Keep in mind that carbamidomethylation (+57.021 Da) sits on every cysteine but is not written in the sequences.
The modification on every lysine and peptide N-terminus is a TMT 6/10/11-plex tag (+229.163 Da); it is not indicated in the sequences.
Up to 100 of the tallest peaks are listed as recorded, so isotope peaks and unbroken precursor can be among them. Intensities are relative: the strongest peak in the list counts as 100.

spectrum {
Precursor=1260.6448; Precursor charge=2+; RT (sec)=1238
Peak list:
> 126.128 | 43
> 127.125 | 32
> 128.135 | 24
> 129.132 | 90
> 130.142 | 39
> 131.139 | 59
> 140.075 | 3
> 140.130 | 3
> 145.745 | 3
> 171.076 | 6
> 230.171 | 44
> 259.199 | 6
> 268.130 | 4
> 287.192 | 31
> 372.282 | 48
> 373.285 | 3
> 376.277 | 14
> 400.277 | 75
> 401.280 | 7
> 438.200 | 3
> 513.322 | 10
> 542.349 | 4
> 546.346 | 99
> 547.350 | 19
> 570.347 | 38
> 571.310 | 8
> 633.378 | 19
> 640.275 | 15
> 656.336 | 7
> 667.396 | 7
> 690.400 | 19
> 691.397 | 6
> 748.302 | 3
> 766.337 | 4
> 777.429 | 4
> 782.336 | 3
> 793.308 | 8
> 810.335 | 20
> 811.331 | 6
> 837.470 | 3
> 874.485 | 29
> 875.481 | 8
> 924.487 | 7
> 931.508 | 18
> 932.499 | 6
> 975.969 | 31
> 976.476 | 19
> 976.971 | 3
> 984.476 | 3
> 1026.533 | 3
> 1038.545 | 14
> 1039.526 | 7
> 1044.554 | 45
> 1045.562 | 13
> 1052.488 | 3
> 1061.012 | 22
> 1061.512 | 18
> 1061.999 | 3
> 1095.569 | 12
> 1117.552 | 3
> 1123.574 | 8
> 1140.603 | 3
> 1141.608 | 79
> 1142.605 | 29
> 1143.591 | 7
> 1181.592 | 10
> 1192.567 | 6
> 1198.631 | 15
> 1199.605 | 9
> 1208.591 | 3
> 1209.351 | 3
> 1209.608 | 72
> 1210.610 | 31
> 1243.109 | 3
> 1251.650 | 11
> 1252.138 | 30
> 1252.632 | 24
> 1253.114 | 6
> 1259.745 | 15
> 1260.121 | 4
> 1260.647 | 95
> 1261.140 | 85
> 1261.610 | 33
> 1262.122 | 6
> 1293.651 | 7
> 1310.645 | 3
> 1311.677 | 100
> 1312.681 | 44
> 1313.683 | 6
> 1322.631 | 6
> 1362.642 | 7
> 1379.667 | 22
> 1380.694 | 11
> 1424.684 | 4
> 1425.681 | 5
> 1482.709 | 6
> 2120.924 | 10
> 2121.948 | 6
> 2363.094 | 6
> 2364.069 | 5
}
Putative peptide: GLP(+15.99)GPP(+15.99)GSNGNP(+15.99)GPP(+15.99)GPSGSP(+15.99)GK
Estimated confidence: leaning, 75%
Alternatives: none close
Neutral mass: 2519.275 Da
Peak assignments: tag reporter at 126.128; tag reporter at 127.125; tag reporter at 128.135; tag reporter at 129.132; tag reporter at 130.142; tag reporter at 131.139; internal-P(+15.99)G at 171.076; whole tag at 230.171; a1+ at 259.199; internal-P(+15.99)GP at 268.130; b1+ at 287.192; a2+ at 372.282; a2+ isotope at 373.285; y1+ at 376.277; b2+ at 400.277; b2+ isotope at 401.280; internal-P(+15.99)GPP(+15.99)G at 438.200; b3+ at 513.322; a4+ at 542.349; y3+ at 546.346; y3+ isotope at 547.350; b4+ at 570.347; y4+ at 633.378; y12++ at 656.336; b5+ at 667.396; y5+ at 690.400; y5+ isotope at 691.397; y6+ at 777.429; b7+ at 837.470; y7+ at 874.485; y7+ isotope at 875.481; y8+ at 931.508; y19++ at 975.969; y19++ isotope at 976.476; y19++ 2nd isotope at 976.971; y9-H2O+ at 1026.533; b9+ at 1038.545; y9+ at 1044.554; y9+ isotope at 1045.562; y21++ at 1061.012; y21++ isotope at 1061.512; b10+ at 1095.569; y22++ at 1117.552; y10+ at 1141.608; y10+ isotope at 1142.605; y11-NH3+ at 1181.592; y11+ at 1198.631; b11+ at 1209.608; b11+ isotope at 1210.610; precursor-H2O++ at 1251.650; precursor-NH3++ at 1252.138; precursor-NH3++ isotope at 1252.632; precursor++ at 1260.647; precursor++ isotope at 1261.140; y12+ at 1311.677; y12+ isotope at 1312.681; y12+ 2nd isotope at 1313.683; b13-NH3+ at 1362.642; b13+ at 1379.667

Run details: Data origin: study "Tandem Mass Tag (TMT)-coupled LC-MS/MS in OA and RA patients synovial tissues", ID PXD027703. The specimen is from Homo sapiens. The sample: run type: fraction series; material: synovial tissue; mixed groups: rheumatoid arthritis pools and osteoarthritis pools; extract: high pH reversed-phase peptide fraction. Peptides were produced with trypsin as the protease. Mass spectrometer Q Exactive, fragmentation HCD.